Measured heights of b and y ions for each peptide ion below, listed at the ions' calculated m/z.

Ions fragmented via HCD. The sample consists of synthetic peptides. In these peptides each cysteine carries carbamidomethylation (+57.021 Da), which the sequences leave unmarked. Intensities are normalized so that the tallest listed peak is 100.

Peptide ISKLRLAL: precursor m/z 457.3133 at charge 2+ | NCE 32
132.102[7] = y1
201.123[9] = b2
203.139[3] = y2
299.705[3] = b5^2
329.218[1] = b3
356.247[2] = b6^2
357.255[21] = y6^2
391.766[8] = b7^2
400.771[46] = y7^2
442.302[2] = b4
472.324[15] = y4
585.408[57] = y5
598.404[4] = b5
711.488[1] = b6
713.503[44] = y6
782.525[10] = b7
800.535[100] = y7

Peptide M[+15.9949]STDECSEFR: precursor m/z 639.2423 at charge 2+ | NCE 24
175.119[17] = y1
235.075[82] = b2
322.187[39] = y2
336.122[12] = b3
349.650[1] = y5^2
414.171[4] = y6^2
451.149[21] = b4
451.230[19] = y3
471.685[3] = y7^2
522.209[12] = y8^2
538.262[49] = y4
580.192[17] = b5
698.293[72] = y5
740.223[6] = b6
827.335[50] = y6
942.362[87] = y7
956.297[6] = b8
1043.410[100] = y8
1103.366[3] = b9
1130.442[32] = y9

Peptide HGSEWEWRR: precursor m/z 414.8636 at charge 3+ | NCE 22
175.119[7] = y1
195.088[6] = b2
259.153[40] = y3^2
299.124[1] = b5^2
411.162[12] = b4
416.714[25] = y5^2
481.236[1] = y6^2
517.299[2] = y3
524.752[14] = y7^2
534.736[7] = b8^2
553.262[100] = y8^2
597.242[5] = b5
726.284[13] = b6

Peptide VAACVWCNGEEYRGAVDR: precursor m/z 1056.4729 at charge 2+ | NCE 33
171.113[14] = b2
175.119[100] = y1
242.150[12] = b3
290.146[7] = y2
389.214[4] = y3
402.181[26] = b4
460.251[4] = y4
501.249[13] = b5
517.273[22] = y5
576.276[6] = y10^2
633.297[6] = y11^2
687.328[6] = b6
713.312[4] = y12^2
798.340[2] = b13^2
806.352[11] = y13^2
836.437[11] = y7
847.359[3] = b7
855.886[9] = y14^2
935.902[12] = y15^2
965.480[4] = y8
971.420[16] = y16^2
1006.939[11] = y17^2
1151.544[2] = y10
1265.587[3] = y11
1425.618[2] = y12
1595.673[10] = b13
1652.694[2] = b14
1822.800[3] = b16
1937.827[36] = b17

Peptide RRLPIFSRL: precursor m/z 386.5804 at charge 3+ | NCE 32
132.102[10] = y1
157.108[36] = b2^2
213.650[5] = b3^2
262.177[2] = b4^2
288.203[3] = y2
313.210[5] = b2
318.719[9] = b5^2
366.724[3] = y6^2
375.235[23] = y3
392.253[9] = b6^2
435.769[11] = b7^2
501.316[2] = y8^2
522.303[100] = y4
635.388[18] = y5
732.440[23] = y6
845.524[4] = y7